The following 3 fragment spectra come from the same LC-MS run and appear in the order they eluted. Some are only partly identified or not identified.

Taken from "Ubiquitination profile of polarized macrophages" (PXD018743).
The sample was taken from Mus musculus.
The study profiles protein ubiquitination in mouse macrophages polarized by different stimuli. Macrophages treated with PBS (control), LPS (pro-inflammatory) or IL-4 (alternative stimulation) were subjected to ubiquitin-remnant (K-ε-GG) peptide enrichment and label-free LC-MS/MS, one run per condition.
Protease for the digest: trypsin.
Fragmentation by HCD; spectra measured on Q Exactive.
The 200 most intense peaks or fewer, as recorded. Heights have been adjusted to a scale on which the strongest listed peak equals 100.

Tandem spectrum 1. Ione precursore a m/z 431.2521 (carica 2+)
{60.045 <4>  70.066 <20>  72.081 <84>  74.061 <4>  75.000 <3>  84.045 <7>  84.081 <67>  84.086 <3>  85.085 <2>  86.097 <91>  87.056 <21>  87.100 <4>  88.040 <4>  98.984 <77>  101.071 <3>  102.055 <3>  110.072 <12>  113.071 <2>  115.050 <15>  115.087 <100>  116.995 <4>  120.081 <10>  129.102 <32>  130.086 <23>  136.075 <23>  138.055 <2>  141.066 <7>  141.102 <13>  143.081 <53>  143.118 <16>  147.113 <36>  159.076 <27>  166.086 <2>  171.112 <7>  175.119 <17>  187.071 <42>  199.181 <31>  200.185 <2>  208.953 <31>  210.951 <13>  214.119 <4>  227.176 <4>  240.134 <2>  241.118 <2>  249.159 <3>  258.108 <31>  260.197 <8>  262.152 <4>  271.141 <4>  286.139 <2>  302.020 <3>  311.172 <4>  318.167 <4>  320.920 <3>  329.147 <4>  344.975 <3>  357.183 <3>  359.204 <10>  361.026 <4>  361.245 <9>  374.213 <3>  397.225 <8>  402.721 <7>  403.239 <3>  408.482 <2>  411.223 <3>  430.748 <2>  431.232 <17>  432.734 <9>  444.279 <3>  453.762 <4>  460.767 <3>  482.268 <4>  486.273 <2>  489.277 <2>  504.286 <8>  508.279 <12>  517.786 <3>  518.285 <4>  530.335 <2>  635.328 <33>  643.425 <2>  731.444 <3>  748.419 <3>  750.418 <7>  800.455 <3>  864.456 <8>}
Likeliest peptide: unknown

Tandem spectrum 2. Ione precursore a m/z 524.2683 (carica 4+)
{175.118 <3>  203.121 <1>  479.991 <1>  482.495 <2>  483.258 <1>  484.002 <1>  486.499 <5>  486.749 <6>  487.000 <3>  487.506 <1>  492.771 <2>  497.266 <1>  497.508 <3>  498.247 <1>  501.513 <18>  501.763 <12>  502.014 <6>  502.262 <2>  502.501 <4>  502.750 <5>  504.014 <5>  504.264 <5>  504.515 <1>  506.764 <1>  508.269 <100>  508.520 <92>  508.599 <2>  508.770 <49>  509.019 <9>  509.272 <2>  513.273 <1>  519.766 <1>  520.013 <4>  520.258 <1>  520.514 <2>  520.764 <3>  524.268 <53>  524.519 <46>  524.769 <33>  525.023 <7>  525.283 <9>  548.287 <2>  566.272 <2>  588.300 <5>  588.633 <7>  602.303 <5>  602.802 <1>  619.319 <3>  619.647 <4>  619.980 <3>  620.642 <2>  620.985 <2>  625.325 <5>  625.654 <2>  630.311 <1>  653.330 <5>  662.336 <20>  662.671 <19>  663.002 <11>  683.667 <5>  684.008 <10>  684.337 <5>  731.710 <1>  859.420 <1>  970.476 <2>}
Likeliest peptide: unknown

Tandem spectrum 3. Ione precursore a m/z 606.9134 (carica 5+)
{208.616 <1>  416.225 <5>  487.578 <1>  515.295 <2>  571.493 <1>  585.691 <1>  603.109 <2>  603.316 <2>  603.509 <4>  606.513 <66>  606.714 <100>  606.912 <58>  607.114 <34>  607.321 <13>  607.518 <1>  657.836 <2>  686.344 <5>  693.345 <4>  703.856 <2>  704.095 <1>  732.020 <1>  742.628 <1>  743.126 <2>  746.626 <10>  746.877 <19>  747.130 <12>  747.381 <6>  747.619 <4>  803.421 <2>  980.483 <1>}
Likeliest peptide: unidentified